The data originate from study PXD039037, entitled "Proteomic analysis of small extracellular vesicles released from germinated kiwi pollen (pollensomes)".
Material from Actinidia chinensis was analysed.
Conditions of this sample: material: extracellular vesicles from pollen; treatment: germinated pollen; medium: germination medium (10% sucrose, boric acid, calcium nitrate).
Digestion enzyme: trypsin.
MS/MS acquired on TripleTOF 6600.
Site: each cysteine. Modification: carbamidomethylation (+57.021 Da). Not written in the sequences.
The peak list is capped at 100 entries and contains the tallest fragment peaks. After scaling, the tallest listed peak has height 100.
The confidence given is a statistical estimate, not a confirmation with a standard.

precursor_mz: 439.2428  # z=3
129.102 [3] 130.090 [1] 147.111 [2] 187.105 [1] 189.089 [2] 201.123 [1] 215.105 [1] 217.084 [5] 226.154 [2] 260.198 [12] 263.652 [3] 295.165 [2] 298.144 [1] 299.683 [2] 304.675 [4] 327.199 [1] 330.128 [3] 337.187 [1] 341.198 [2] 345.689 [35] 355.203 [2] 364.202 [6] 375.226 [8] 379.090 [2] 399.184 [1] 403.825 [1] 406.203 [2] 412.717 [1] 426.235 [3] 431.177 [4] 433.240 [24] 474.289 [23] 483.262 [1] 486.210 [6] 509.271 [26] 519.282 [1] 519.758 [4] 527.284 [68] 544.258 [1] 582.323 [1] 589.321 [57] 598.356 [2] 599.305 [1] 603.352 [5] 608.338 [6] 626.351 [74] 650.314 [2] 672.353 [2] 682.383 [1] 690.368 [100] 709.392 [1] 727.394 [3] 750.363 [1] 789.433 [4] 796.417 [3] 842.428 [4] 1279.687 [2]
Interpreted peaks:
m/z 147.111: y1 +K
m/z 260.198: y2 +L
m/z 375.226: y3 +D
m/z 474.289: y4 +V
m/z 589.321: y5 +D
m/z 295.165: y5^2+
m/z 690.368: y6 +T
m/z 345.689: y6^2+
m/z 789.433: y7 +V
m/z 226.154: b2 +KP
m/z 355.203: b3 +E
m/z 426.235: b4 +A
m/z 527.284: b5 +T
m/z 626.351: b6 +V
m/z 727.394: b7 +T
m/z 364.202: b7^2+
m/z 842.428: b8 +D
m/z 129.102: y1-18
m/z 672.353: y6-18
m/z 337.187: b3-18
m/z 509.271: b5-18
m/z 608.338: b6-18
m/z 304.675: b6-18^2+
m/z 709.392: b7-18
m/z 412.717: b8-18^2+
m/z 519.758: b10-18^2+
m/z 327.199: a3
m/z 598.356: a6
m/z 433.240: prec-18^3+
m/z 189.089: TD-28 internal
m/z 201.123: TV internal
m/z 217.084: TD internal
m/z 330.128: DVD internal
m/z 431.177: TDVD internal
m/z 599.305: PEATVT internal
Best candidate: KPEATVTDVDLK, 99%
Chemical formula: C57H98N14O21
Calculated mass: 1314.7031 Da
Mass error: +2.6 ppm
Matched intensity: 92%
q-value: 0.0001
Taxon: Actinidia chinensis
Stretches of unproven order: K1-P2